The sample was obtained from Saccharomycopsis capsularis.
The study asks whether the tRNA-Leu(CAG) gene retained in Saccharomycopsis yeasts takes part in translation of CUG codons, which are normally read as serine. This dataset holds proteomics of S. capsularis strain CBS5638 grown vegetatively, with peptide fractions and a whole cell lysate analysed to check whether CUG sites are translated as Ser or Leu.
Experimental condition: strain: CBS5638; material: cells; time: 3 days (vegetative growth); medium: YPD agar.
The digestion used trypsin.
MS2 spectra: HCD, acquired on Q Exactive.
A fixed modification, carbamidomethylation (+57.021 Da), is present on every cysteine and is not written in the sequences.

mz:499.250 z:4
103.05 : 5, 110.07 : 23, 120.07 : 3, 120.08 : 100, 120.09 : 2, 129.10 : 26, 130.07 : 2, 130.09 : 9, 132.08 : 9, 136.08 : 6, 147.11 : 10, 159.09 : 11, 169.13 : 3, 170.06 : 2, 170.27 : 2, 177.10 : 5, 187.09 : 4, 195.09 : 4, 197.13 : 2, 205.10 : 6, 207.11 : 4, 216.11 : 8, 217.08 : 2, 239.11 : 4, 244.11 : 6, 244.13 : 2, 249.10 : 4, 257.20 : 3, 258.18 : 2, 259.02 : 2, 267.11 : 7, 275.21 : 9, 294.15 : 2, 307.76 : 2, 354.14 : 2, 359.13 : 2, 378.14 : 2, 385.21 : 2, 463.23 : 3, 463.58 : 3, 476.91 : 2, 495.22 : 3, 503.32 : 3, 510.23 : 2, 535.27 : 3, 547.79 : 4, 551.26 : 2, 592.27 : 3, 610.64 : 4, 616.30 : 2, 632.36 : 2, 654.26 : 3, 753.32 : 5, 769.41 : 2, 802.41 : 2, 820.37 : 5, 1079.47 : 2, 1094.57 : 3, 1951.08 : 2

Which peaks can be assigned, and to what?
y1+ +K 147.11; y2+ +K 275.21; y4+ +ID 503.32; y5+ +E 632.36; y6+ +H 769.41; y6++ 385.21; y9+ +PVE 1094.57; y9++ 547.79; y14++ 802.41; y14+++ 535.27; y16+++ +GW 616.30; b2+ +FG 205.10; y1-H2O+ 129.10; y1-NH3+ 130.09; y2-H2O+ 257.20; y2-NH3+ 258.18; b2-H2O+ 187.09; a2+ 177.10; internal VP-CO 169.13; internal HG 195.09; internal VP 197.13; internal GW-CO 216.11; internal DT 217.08; internal TH 239.11; internal GW 244.11; internal DK 244.13; internal EH-H2O 249.10; internal EH 267.11; internal HGV 294.15; internal DTH 354.14; internal PVEH 463.23; internal VEHE 495.22; internal PVEHE 592.27; imm. H 110.07; imm. F 120.08; imm. W 159.09

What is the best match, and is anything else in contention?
{"FGWDTHGVPVEHEIDKK": 0.99}

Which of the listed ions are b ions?
b2.

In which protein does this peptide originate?
Isoleucine--tRNA ligase, cytoplasmic (DASC09_033390, A0AAV5QNI8, Saccharomycopsis crataegensis), residues 84 to 100.

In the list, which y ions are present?
y1, y2, y4, y5, y6, y9, y14 and y16.

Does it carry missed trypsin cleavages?
1 missed, following K16.